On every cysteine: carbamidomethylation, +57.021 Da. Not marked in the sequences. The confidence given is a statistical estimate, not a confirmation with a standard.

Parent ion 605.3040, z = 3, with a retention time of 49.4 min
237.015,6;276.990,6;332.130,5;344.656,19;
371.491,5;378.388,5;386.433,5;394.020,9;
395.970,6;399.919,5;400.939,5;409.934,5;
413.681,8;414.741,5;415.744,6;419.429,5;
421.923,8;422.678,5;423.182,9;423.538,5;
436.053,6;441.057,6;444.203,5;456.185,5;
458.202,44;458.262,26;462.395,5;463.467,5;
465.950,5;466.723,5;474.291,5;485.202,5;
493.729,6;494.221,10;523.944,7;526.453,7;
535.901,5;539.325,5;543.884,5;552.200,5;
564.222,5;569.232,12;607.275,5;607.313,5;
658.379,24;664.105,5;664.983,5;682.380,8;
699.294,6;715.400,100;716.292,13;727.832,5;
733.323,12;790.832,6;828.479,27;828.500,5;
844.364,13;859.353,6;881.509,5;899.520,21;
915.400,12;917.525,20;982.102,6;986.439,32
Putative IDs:
1. QHTDSFQAALGSLPVDK, probability 0.99
Formula: C79H124N22O27
Calculated monoisotopic mass: 1812.9006 Da
Error: -5.8 ppm
Bonds covered: 8 of 16
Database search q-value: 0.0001
From protein: Importin-4 (IPO4, Q8TEX9)
Protein positions: 1054-1070
Protein's organism: Homo sapiens
Neutral mass: 1812.890 Da
Ions assigned:
b7-H2O++	413.68
y8++	414.74
b7++	422.68
b8++	458.20
y4	458.26
b9-NH3++	485.20
b9++	493.73
b5-NH3	552.20
b5	569.23
y6	658.38
y7	715.40
b6	716.29
y8	828.48
b7	844.36
y9-H2O	881.51
y9	899.52
b8	915.40
b9	986.44

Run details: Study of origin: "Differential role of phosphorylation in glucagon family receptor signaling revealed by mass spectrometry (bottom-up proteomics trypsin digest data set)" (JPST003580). This one is from Homo sapiens. Conditions of this sample: strain: FreeStyle 293-F; material: cells; treatment: GIP (1-42); dose: 1 µM; time: 10 min. Peptides were produced with trypsin as the protease.